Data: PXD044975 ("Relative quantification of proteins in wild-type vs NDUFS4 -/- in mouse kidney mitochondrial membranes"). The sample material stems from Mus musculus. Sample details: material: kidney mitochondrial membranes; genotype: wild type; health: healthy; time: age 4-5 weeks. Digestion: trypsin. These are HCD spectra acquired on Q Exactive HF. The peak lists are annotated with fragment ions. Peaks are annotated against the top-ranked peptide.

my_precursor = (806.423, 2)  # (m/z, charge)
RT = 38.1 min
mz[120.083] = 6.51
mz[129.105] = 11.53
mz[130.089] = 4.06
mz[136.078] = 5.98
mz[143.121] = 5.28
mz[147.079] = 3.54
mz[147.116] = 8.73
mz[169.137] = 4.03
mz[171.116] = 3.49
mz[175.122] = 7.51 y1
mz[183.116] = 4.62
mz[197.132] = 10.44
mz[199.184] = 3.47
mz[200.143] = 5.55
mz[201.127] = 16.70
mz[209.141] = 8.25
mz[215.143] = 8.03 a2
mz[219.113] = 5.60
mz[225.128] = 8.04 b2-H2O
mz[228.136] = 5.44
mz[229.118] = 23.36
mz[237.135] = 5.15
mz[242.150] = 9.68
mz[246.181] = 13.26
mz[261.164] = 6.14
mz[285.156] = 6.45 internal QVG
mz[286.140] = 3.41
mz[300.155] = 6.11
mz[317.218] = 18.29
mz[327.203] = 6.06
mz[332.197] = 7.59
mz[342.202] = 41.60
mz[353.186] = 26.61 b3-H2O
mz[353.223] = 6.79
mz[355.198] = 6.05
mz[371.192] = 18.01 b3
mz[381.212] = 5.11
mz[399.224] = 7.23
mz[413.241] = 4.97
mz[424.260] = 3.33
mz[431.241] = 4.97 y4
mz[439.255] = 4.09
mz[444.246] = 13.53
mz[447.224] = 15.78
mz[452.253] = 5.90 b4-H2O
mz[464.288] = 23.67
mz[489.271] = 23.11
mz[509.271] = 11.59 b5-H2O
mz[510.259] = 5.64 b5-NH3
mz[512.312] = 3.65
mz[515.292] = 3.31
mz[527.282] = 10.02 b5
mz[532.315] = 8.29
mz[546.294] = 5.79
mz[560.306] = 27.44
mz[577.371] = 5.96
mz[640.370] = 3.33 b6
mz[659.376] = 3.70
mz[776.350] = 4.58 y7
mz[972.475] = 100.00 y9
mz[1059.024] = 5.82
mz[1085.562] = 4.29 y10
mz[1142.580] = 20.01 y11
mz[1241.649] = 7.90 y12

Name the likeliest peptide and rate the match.
ELQVGIPVTDEAGQR - high

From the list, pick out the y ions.
y1, y4, y7, y9, y10, y11 and y12.